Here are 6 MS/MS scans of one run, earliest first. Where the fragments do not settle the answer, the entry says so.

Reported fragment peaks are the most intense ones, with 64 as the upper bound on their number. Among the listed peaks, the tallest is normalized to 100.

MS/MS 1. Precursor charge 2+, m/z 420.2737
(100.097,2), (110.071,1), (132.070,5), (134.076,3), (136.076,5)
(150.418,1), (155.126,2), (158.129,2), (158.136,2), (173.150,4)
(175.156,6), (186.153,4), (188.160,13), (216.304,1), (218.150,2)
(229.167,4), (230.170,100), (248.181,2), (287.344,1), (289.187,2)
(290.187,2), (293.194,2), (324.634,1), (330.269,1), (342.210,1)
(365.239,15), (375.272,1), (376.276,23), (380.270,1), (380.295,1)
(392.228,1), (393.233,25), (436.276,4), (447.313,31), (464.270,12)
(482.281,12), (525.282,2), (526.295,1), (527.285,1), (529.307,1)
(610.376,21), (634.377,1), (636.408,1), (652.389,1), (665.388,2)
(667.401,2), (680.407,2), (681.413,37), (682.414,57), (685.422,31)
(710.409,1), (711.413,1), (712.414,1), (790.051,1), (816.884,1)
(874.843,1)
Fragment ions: no ion series assigned
Plausible peptides: none found

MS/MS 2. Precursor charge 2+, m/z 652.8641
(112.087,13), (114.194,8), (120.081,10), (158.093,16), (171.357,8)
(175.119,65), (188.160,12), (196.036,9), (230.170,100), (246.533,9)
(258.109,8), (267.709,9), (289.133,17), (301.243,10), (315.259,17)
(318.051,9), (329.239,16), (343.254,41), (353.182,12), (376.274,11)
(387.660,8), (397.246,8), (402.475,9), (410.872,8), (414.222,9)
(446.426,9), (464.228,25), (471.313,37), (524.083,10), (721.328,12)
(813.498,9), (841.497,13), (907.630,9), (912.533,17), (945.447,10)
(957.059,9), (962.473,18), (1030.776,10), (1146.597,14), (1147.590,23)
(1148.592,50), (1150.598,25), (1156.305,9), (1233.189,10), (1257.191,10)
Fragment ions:
y1 175.119
y4 464.228
y6 721.328
y8 962.473
b1 343.254
b2 471.313
b5 841.497
b6 912.533
y1-NH3 158.093
y2-NH3 289.133
y8-NH3 945.447
a1 315.259
a5 813.498
R-NH3 immonium 112.087
cleaved tag 230.170
Plausible peptides:
  (+229.16)-LQLQEASMR - 0.90
Precursor error: +1.2 ppm; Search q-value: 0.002; Residues whose order the peaks leave open: Q4-E5, S7-M8

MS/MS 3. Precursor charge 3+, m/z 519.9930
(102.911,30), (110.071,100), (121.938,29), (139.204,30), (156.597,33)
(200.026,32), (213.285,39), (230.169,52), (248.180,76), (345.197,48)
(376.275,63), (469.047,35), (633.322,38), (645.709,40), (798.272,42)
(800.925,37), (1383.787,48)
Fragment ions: no ion series assigned
Plausible peptides: unassigned

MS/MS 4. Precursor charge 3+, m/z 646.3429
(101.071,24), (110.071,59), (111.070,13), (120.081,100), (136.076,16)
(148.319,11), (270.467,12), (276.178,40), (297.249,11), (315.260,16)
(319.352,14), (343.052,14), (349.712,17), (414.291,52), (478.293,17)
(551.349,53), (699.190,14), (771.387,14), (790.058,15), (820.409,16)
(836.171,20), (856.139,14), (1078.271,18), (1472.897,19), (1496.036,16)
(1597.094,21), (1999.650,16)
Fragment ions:
y6 820.409
b2 414.291
b3 551.349
b3++ 276.178
b4++ 349.712
a1 315.260
Q immonium 101.071
H immonium 110.071
F immonium 120.081
Y immonium 136.076
Plausible peptides:
  (+229.16)-IAHFQYQWSLMQR - 0.50
  none of these - 0.50

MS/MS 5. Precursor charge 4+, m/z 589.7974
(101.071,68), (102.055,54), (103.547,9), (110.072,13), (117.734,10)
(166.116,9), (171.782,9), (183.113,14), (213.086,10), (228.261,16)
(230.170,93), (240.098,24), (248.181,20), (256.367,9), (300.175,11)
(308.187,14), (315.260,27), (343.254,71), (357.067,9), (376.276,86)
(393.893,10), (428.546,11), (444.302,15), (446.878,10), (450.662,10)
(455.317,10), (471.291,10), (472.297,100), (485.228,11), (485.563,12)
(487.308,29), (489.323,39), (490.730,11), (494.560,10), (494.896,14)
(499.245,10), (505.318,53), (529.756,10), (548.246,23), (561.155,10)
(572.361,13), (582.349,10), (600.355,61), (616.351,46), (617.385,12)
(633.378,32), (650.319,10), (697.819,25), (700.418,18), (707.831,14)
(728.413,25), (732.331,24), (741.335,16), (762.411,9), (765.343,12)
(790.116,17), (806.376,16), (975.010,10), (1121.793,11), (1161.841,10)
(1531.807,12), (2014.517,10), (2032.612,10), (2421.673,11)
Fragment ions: no ion series assigned
Plausible peptides: not identified

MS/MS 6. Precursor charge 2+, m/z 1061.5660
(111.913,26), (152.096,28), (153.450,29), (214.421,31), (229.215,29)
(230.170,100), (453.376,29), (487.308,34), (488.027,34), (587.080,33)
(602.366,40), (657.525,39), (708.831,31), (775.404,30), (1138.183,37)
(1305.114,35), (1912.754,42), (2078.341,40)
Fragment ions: no ion series assigned
Plausible peptides: unknown

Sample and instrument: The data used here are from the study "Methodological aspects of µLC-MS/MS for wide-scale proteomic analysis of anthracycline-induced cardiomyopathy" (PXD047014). Source organism: Oryctolagus cuniculus. Experimental condition: strain: New Zealand White; material: left ventricular myocardium; tmt channels: daunorubicin-treated and saline control, 3 animals each. enzyme=trypsin. Fragmentation was carried out by HCD, with Q Exactive as the instrument.